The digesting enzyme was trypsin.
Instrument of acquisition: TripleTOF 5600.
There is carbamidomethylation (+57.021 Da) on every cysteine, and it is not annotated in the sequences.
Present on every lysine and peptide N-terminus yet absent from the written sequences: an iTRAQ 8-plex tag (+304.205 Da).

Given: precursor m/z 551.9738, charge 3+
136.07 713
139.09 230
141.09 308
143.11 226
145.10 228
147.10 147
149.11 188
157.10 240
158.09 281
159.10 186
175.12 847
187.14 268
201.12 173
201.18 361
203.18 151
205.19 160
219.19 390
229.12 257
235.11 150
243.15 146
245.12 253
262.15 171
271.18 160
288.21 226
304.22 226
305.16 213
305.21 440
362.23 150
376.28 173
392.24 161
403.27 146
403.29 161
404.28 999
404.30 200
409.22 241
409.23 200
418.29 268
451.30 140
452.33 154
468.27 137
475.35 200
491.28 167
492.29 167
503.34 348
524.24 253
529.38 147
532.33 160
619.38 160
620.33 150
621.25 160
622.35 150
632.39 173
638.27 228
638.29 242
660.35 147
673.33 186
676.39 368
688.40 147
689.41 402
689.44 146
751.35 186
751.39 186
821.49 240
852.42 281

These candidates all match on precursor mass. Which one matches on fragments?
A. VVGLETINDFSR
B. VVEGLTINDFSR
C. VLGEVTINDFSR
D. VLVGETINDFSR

Select B (VVEGLTINDFSR). b and y ions matched to peaks: 8 for A, 10 for B, 8 for C and 8 for D.

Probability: 99%
Marked peaks:
| m/z | ion |
|---|---|
| 404.28 | b(1) |
| 175.12 | y(1) |
| 305.21 | cleaved tag |
| 689.41 | b(4) |
| 503.34 | b(2) |
| 852.42 | y(7) |
| 245.12 | y(2)-NH3 |
| 524.24 | y(4) |
| 638.29 | y(5) |
| 409.22 | y(3) |
| 475.35 | a(2) |
| 751.39 | y(6) |
| 376.28 | a(1) |
| 632.39 | b(3) |
| 262.15 | y(2) |
| 621.25 | y(5)-NH3 |